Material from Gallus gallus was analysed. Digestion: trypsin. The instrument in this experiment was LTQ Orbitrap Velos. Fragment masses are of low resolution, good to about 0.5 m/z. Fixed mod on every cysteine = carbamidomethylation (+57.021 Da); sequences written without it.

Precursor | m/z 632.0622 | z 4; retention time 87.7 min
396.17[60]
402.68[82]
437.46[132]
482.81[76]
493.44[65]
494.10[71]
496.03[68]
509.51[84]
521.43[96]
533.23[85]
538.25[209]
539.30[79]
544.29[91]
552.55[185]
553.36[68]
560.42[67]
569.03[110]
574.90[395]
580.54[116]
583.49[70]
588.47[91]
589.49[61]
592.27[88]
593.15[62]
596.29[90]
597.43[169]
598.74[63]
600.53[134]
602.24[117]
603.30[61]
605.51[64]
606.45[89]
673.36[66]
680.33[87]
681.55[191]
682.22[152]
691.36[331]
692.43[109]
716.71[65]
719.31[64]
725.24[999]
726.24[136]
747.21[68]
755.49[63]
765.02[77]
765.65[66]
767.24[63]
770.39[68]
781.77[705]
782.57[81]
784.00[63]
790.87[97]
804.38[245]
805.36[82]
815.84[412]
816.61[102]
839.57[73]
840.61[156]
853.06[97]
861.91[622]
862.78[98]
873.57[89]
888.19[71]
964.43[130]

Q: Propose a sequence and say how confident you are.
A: M[+15.9949]DDPSEICLSEEISIPAIPHKK
Probability correct: 99%

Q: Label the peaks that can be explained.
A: 509.51 [y4]; 544.29 [b5-H2O]; 552.55 [y10 2+]; 574.90 [y15 3+]; 605.51 [y5-NH3]; 681.55 [y12 2+]; 691.36 [b6]; 692.43 [b6 isotope]; 725.24 [y13 2+]; 781.77 [y14 2+]; 804.38 [b7]; 805.36 [b7 isotope]; 861.91 [y15 2+]; 964.43 [b8]

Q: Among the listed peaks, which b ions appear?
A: b6, b7 and b8.

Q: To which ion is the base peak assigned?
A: The ion observed at m/z 725.24 is y13 2+. It represents the last 13 residues (SEEISIPAIPHKK), charge 2+.

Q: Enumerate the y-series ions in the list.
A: y4, y10, y12, y13, y14 and y15.

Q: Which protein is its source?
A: Mucin-6 (MUC6, F1NBL0), residues 161 to 182; the same sequence is also encoded elsewhere (other genes: 2).